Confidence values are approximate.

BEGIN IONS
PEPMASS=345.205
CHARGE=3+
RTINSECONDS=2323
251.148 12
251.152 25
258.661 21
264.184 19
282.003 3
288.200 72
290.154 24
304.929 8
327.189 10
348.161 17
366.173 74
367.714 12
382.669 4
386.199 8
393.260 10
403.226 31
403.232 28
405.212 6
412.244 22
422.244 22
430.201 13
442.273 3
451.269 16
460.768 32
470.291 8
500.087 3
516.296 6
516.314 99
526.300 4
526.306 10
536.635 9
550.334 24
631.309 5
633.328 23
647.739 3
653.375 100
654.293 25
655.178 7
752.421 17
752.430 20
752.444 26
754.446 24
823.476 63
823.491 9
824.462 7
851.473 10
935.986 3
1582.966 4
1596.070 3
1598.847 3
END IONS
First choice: IPAVHLDIR
Confidence in the match: 90%
Modified residues: none; Chemical formula: C47H80N14O12; Calculated mass: 1032.6080 Da; Share of listed intensity explained: 51%; Bonds covered: 7 of 8
Marked peaks: 251.152 = HL internal; 258.661 = y4++; 288.200 = y2; 327.189 = y5++; 367.714 = y6-H2O++; 386.199 = y3-NH3; 403.232 = y3; 412.244 = y7++; 460.768 = y8++; 516.314 = y4; 653.375 = y5; 752.444 = y6; 823.476 = y7

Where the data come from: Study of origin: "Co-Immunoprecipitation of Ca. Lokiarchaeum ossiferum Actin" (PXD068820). The sample comes from Candidatus Lokiarchaeum ossiferum. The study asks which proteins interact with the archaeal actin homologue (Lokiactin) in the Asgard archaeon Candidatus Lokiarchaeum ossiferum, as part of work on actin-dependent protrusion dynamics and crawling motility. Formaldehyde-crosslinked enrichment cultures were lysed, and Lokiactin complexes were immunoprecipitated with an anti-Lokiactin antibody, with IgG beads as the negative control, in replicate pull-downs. Experimental condition: material: formaldehyde-crosslinked cell lysate; treatment: IgG beads (control); extract: immunoprecipitation, on-bead digest. Enzymatic digestion was performed using trypsin. The experiment used timsTOF HT as its mass spectrometer.